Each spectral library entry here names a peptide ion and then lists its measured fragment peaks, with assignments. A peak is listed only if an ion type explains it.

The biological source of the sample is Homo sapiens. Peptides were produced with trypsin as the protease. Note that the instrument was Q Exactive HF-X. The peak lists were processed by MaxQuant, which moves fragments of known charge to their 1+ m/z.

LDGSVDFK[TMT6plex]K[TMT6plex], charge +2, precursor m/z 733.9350
230.170 83 intact tag
355.161 5 b4-18
376.276 24 y1
498.320 12 y4^2
591.370 5 y6^2
880.603 73 y3
995.632 11 y4
1091.598 5 b8
1094.700 9 y5
1238.753 100 y7
1353.782 13 y8
ID confidence: 99%

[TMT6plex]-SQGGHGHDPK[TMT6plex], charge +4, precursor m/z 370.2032
101.071 9 Q immonium
110.072 100 H immonium
167.093 18 int. GH-28
195.088 15 int. GH
230.171 49 intact tag
237.168 37 y2^2
253.094 8 int. HD
289.208 9 a1
317.203 30 b1
376.277 74 y1
473.330 67 y2
559.305 15 b4
696.365 12 b5
753.386 17 b6
862.450 47 a7
890.444 15 b7
1005.470 11 b8
ID confidence: 99%